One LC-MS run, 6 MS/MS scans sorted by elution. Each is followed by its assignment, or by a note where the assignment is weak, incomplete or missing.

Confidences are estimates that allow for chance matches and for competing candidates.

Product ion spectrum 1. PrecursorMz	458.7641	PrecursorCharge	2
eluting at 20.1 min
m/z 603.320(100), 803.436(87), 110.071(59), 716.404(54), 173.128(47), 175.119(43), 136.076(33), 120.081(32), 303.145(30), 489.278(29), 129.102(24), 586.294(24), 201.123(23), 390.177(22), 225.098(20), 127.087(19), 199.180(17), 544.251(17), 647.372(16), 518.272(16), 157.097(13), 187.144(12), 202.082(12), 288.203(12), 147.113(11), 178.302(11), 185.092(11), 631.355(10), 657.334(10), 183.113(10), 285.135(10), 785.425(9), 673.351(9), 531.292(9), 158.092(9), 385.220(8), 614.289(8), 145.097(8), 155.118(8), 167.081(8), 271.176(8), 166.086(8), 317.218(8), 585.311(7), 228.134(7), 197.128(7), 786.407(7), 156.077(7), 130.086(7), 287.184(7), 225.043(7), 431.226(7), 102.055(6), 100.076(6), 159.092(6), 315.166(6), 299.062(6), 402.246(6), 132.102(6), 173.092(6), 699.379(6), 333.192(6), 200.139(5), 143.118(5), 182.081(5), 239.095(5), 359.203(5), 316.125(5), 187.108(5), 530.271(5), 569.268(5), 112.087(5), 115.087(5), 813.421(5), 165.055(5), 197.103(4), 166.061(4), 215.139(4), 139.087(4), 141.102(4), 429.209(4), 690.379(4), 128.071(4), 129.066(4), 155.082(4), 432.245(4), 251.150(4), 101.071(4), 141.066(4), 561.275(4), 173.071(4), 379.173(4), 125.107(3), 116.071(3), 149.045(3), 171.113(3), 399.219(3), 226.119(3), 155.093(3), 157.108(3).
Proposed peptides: {"LSINSNLR": "99%"}
Explained intensity: 44% | Protein: Transferrin-like domain-containing protein (O3P69_000894, A0AAW0UVA1) | Order taken from the database: none
Marked peaks:
| m/z | ion |
|---|---|
| 175.119 | y1 |
| 288.203 | y2 |
| 402.246 | y3 |
| 489.278 | y4 |
| 603.320 | y5 |
| 716.404 | y6 |
| 803.436 | y7 |
| 201.123 | b2 |
| 157.108 | y1-H2O |
| 158.092 | y1-NH3 |
| 271.176 | y2-NH3 |
| 385.220 | y3-NH3 |
| 585.311 | y5-H2O |
| 586.294 | y5-NH3 |
| 699.379 | y6-NH3 |
| 785.425 | y7-H2O |
| 786.407 | y7-NH3 |
| 183.113 | b2-H2O |
| 173.128 | a2 |
| 200.139 | internal IN-CO |
| 202.082 | internal NS |
| 228.134 | internal IN |
| 315.166 | internal SIN |
| 316.125 | internal NSN |
| 429.209 | internal INSN |
| 112.087 | immonium R-NH3 |

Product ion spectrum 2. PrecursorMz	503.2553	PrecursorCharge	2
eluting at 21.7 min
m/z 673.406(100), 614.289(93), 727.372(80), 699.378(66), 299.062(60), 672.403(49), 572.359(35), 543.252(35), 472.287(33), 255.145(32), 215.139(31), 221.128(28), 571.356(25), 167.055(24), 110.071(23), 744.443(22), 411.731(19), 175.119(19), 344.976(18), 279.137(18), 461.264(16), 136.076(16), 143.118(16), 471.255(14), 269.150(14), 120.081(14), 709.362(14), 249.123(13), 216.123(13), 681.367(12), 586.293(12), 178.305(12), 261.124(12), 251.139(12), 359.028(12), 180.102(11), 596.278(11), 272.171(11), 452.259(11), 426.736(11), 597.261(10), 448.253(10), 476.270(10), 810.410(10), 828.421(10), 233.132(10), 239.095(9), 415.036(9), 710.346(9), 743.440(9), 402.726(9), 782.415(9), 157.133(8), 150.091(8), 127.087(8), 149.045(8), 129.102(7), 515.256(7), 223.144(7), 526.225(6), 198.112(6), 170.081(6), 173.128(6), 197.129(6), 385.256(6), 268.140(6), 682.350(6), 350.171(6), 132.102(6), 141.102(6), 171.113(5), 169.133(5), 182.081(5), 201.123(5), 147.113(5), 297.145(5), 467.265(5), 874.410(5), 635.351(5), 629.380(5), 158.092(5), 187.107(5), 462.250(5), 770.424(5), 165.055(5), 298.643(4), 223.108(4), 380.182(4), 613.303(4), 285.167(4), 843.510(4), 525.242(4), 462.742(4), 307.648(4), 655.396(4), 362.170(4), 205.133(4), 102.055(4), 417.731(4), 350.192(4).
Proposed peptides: {"QREEALM[Oxidation]L": "99%"}
Explained intensity: 32% | Order taken from the database: Q1-R2
Marked peaks:
| m/z | ion |
|---|---|
| 132.102 | y1 |
| 279.137 | y2 |
| 285.167 | b2 |
| 543.252 | b4 |
| 614.289 | b5 |
| 307.648 | b5^2 |
| 727.372 | b6 |
| 874.410 | b7 |
| 215.139 | y2-CH4SO |
| 268.140 | b2-NH3 |
| 525.242 | b4-H2O |
| 526.225 | b4-NH3 |
| 596.278 | b5-H2O |
| 597.261 | b5-NH3 |
| 298.643 | b5-H2O^2 |
| 709.362 | b6-H2O |
| 710.346 | b6-NH3 |
| 810.410 | b7-CH4SO |
| 515.256 | a4 |
| 586.293 | a5 |
| 699.378 | a6 |
| 471.255 | p-CH4SO^2 |
| 102.055 | immonium E |

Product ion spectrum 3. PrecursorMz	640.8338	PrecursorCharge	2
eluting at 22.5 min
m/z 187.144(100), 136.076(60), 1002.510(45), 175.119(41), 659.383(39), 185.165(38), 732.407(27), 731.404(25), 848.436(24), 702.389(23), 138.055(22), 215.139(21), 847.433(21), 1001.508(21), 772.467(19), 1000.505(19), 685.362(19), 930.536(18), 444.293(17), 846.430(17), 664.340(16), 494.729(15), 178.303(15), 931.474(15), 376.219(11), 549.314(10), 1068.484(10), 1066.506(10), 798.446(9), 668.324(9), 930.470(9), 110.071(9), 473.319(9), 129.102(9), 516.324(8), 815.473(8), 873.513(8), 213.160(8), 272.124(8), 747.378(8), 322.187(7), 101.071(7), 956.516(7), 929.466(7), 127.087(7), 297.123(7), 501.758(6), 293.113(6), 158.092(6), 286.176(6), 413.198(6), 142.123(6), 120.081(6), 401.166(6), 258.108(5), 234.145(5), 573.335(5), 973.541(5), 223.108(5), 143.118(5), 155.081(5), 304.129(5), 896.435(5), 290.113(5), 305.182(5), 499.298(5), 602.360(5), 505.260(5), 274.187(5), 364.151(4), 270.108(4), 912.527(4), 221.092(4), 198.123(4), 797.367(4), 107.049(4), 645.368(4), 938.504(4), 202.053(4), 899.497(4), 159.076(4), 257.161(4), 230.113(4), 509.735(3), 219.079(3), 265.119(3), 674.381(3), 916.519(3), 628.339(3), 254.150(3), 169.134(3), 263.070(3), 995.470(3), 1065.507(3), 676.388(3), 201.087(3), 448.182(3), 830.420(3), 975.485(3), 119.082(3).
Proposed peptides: {"GSYGTLGEAVK[Carbamyl]R": "75%"}
Marked peaks:
| m/z | ion |
|---|---|
| 175.119 | y1 |
| 516.324 | y4 |
| 645.368 | y5 |
| 702.389 | y6 |
| 815.473 | y7 |
| 916.519 | y8 |
| 973.541 | y9 |
| 158.092 | y1-NH3 |
| 499.298 | y4-NH3 |
| 628.339 | y5-NH3 |
| 685.362 | y6-NH3 |
| 798.446 | y7-NH3 |
| 899.497 | y8-NH3 |
| 956.516 | y9-NH3 |
| 290.113 | b3-H2O |
| 448.182 | b5-H2O |
| 136.076 | immonium Y |

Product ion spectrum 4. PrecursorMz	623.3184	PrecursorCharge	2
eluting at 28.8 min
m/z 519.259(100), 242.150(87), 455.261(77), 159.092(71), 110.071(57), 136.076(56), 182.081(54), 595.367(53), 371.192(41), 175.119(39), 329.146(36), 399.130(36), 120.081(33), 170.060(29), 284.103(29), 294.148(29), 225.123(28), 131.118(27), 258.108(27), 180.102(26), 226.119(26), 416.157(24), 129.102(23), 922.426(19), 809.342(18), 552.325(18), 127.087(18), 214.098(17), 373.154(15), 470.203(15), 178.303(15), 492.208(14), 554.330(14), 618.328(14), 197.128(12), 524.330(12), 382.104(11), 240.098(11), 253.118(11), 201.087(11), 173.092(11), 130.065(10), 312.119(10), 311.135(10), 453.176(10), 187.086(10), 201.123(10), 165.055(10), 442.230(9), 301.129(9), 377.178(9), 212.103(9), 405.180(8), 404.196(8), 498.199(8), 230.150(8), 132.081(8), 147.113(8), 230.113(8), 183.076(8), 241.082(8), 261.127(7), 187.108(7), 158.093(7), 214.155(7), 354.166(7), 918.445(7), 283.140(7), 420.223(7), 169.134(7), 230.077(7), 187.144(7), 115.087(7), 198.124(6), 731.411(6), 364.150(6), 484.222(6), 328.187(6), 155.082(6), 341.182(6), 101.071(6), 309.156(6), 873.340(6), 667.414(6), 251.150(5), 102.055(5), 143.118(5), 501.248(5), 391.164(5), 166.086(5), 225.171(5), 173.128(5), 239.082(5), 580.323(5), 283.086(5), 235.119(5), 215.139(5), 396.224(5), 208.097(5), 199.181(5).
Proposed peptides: {"WNDVIVPQM[Oxidation]K": "99%"}
Explained intensity: 33% | Protein: Phosphoglycerate mutase (O3P69_017993, A0AAW0TIS7) | Order taken from the database: W1-N2, P7-Q8
Marked peaks:
| m/z | ion |
|---|---|
| 147.113 | y1 |
| 294.148 | y2 |
| 519.259 | y4 |
| 618.328 | y5 |
| 731.411 | y6 |
| 301.129 | b2 |
| 416.157 | b3 |
| 129.102 | y1-H2O |
| 230.150 | y2-CH4SO |
| 404.196 | y3-H2O |
| 405.180 | y3-NH3 |
| 455.261 | y4-CH4SO |
| 501.248 | y4-H2O |
| 554.330 | y5-CH4SO |
| 667.414 | y6-CH4SO |
| 284.103 | b2-NH3 |
| 399.130 | b3-NH3 |
| 498.199 | b4-NH3 |
| 328.187 | internal DVI |
| 329.146 | internal NDV |
| 373.154 | internal PQM[Oxidation] |
| 442.230 | internal NDVI |
| 101.071 | immonium Q |
| 159.092 | immonium W |

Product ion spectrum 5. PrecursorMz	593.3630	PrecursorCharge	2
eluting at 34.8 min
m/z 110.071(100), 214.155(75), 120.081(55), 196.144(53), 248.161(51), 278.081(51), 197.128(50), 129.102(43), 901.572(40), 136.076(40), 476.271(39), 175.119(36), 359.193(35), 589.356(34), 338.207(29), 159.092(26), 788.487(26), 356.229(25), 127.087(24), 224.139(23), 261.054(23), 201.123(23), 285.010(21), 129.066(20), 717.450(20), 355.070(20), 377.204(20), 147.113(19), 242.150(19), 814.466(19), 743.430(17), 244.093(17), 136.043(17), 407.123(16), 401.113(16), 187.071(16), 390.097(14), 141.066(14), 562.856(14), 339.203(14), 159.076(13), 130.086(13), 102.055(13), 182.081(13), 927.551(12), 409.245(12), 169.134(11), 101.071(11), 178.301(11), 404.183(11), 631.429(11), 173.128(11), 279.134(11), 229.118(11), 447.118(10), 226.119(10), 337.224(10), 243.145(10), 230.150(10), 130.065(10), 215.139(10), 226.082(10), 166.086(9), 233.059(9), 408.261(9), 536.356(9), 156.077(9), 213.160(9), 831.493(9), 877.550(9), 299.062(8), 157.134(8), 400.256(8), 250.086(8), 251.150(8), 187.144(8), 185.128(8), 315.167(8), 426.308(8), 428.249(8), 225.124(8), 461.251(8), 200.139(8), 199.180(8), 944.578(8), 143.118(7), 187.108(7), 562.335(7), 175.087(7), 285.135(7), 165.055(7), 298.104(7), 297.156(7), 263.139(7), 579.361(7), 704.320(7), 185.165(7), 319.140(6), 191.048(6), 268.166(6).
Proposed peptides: {"QILAK[Carbamyl]IVETK": "90%"}
Explained intensity: 32% | Protein: V-type proton ATPase subunit D (O3P69_018729, A0AAW0SSM8) | Order taken from the database: Q1-I2, A4-K5
Marked peaks:
| m/z | ion |
|---|---|
| 147.113 | y1 |
| 248.161 | y2 |
| 377.204 | y3 |
| 476.271 | y4 |
| 589.356 | y5 |
| 831.493 | y7 |
| 944.578 | y8 |
| 242.150 | b2 |
| 129.102 | y1-H2O |
| 130.086 | y1-NH3 |
| 230.150 | y2-H2O |
| 359.193 | y3-H2O |
| 743.430 | y6-NH3 |
| 814.466 | y7-NH3 |
| 927.551 | y8-NH3 |
| 224.139 | b2-H2O |
| 225.124 | b2-NH3 |
| 337.224 | b3-H2O |
| 338.207 | b3-NH3 |
| 408.261 | b4-H2O |
| 409.245 | b4-NH3 |
| 579.361 | b5-H2O |
| 101.071 | a1 |
| 214.155 | a2 |
| 356.229 | internal LAK[Carbamyl] |
| 102.055 | immonium E |

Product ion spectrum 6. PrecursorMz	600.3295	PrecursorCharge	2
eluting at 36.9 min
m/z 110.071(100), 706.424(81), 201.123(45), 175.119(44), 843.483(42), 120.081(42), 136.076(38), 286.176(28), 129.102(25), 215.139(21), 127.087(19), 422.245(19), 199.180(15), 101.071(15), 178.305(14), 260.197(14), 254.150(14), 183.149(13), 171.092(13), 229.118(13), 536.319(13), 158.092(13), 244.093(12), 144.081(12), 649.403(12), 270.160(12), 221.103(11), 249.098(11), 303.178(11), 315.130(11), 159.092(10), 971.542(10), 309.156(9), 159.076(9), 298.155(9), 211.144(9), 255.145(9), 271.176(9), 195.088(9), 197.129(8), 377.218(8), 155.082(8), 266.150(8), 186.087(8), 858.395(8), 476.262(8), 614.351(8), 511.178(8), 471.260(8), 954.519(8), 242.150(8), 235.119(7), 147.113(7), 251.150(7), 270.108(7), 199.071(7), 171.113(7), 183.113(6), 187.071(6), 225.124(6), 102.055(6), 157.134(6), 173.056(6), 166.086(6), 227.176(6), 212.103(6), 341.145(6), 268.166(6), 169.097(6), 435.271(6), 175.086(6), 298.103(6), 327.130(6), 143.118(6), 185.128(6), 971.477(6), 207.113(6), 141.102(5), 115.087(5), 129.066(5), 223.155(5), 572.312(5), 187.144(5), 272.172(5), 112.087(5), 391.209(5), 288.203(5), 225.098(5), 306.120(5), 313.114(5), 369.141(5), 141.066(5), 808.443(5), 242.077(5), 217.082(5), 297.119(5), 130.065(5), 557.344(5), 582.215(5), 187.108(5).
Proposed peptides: {"DLQHGLTFLR": "99%"}
Explained intensity: 40% | Order taken from the database: D1-L2
Marked peaks:
| m/z | ion |
|---|---|
| 175.119 | y1 |
| 288.203 | y2 |
| 435.271 | y3 |
| 536.319 | y4 |
| 649.403 | y5 |
| 706.424 | y6 |
| 843.483 | y7 |
| 422.245 | y7^2 |
| 971.542 | y8 |
| 229.118 | b2 |
| 158.092 | y1-NH3 |
| 271.176 | y2-NH3 |
| 954.519 | y8-NH3 |
| 201.123 | a2 |
| 101.071 | immonium Q |
| 110.071 | immonium H |
| 112.087 | immonium R-NH3 |
| 120.081 | immonium F |

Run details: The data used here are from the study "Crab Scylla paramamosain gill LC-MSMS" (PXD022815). Taxonomy: Scylla paramamosain. Cleavage enzyme: trypsin. How were the spectra acquired? On Orbitrap Fusion Lumos, using HCD.